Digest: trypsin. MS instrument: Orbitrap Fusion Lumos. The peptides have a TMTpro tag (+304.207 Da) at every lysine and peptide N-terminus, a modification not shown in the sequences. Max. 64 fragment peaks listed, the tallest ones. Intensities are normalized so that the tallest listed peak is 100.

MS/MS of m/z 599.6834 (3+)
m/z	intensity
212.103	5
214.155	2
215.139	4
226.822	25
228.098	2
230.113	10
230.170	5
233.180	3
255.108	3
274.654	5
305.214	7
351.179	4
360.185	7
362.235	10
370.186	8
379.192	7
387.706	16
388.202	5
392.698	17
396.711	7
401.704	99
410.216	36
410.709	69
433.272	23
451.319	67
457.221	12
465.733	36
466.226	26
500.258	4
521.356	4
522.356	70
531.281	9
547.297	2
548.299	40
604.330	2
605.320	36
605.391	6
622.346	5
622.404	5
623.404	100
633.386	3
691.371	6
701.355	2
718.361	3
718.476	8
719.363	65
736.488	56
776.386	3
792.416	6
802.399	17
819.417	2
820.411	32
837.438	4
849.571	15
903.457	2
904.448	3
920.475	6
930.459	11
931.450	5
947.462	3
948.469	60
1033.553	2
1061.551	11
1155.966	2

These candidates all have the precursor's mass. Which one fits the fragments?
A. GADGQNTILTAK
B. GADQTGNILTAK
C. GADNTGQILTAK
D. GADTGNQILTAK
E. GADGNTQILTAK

GADGNTQILTAK, labeled E.

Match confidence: 99%
Matched peaks:
212.103 → internal TQ-18
215.139 → internal LT
230.113 → internal TQ
305.214 → tag ion
362.235 → b1
433.272 → b2
451.319 → y1
522.356 → y2
548.299 → b3
605.320 → b4
605.391 → y3-18
623.404 → y3
691.371 → a5
701.355 → b5-18
718.476 → y4-18
719.363 → b5
736.488 → y4
792.416 → a6
802.399 → b6-18
820.411 → b6
849.571 → y5
920.475 → a7
930.459 → b7-18
931.450 → b7-17
948.469 → b7
1033.553 → a8
1061.551 → b8